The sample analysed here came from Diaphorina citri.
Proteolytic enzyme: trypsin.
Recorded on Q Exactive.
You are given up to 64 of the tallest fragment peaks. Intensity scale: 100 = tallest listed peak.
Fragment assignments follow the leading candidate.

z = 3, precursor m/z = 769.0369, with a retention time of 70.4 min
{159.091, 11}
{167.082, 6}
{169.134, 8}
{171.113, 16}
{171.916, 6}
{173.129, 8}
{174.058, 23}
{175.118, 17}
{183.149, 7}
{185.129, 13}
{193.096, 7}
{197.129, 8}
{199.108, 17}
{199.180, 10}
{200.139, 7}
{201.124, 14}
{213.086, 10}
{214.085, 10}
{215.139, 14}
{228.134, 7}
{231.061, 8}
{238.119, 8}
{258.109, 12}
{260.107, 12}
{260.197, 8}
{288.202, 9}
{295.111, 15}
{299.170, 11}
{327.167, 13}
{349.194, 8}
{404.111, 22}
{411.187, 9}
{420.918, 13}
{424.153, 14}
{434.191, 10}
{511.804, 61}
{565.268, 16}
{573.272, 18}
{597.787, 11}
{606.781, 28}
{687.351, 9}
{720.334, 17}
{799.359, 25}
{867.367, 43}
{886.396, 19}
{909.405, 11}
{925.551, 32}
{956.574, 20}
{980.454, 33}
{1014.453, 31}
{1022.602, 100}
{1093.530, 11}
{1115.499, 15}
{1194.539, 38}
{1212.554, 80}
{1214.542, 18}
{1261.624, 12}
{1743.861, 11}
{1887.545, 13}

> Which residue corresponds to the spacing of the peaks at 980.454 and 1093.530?
The gap equals 113.076 and corresponds to leucine or isoleucine (L/I), which has a residue mass of 113.084.

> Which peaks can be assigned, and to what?
349.194  y3 +AMK
565.268  y5 +SE
799.359  y7 +SF
886.396  y8 +S
1014.453  y10 +GA
1115.499  y11 +T
1212.554  y12 +P
606.781  y12²⁺
185.129  b2 +LA
573.272  b5 +MQE
720.334  b6 +F
867.367  b7 +M[Oxidation]
980.454  b8 +I
1093.530  b9 +L
1194.539  y12-H2O
597.787  y12-H2O²⁺
327.167  int PTGA
424.153  int EFM[Oxidation]

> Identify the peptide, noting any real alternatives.
LAMQEFM[Oxidation]ILPTGASSFSEAMK
Confidence: secure, 98%

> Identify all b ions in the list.
b2, b5, b6, b7, b8 and b9.

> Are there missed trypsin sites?
No missed cleavages.

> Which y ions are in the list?
y3, y5, y7, y8, y10, y11 and y12.

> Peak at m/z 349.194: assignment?
You are looking at y3 at m/z 349.194, which corresponds to the last 3 residues (AMK), charge 1+.